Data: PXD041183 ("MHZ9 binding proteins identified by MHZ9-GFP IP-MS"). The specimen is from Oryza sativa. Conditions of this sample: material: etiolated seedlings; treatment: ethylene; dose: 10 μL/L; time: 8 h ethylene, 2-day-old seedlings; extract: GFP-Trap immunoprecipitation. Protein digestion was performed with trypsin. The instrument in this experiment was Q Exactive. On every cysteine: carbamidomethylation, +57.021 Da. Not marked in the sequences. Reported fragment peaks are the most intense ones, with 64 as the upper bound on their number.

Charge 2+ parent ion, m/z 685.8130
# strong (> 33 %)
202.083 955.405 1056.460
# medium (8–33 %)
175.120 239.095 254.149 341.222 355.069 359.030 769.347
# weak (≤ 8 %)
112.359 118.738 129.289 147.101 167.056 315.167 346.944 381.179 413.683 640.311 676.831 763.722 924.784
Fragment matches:
175.120 → y1
640.311 → y5
769.347 → y6
955.405 → y8
1056.460 → y9
202.083 → b2
315.167 → b3
Best hit: SNLTGEESYQSR
ID confidence: 0.99
Formula: C55H87N17O24
Precursor error: +0.3 ppm
Matched intensity: 61%
Backbone bonds with an ion: 6 of 11
From protein: Hydroxymethylglutaryl-CoA synthase (Os09g0521400, Q0J095)
Protein positions: 287-298
Taxon: Oryza sativa
Observed mass: 1369.611 Da
Termini: one end was not made by the enzyme